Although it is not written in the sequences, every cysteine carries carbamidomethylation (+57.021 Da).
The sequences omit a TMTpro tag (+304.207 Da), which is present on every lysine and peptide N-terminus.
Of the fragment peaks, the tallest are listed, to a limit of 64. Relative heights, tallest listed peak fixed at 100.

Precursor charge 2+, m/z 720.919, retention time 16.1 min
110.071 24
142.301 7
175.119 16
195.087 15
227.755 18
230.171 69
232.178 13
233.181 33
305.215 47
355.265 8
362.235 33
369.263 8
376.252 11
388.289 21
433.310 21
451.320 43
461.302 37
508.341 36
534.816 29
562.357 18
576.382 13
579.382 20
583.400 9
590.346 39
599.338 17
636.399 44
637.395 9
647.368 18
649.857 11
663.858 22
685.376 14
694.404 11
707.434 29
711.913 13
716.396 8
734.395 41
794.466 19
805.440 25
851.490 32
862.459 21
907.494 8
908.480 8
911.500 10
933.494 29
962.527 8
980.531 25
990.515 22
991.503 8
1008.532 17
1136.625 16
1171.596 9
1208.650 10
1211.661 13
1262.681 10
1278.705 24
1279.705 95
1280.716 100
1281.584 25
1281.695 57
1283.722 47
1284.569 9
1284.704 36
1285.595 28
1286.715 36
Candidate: ASVANGGEK
Confidence: high
Other possibilities: ASVANGEGK, very low
These differ by one swap of neighbours.
PTMs: only the fixed ones; Explained intensity: 14%; Backbone bonds with an ion: 5 of 8; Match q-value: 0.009; Observed mass: 1439.823 Da
Fragment matches (first sequence): whole tag = 305.215; y1 = 451.320; b8 = 990.515; y6-NH3 = 862.459; y1-H2O = 433.310; b3 = 562.357; precursor-H2O++ = 711.913; y4 = 694.404; b1 = 376.252; y3 = 637.395; a8 = 962.527

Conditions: Species of origin: Homo sapiens. The sample: material: cells. Digest: trypsin. Note that fragmentation was by HCD.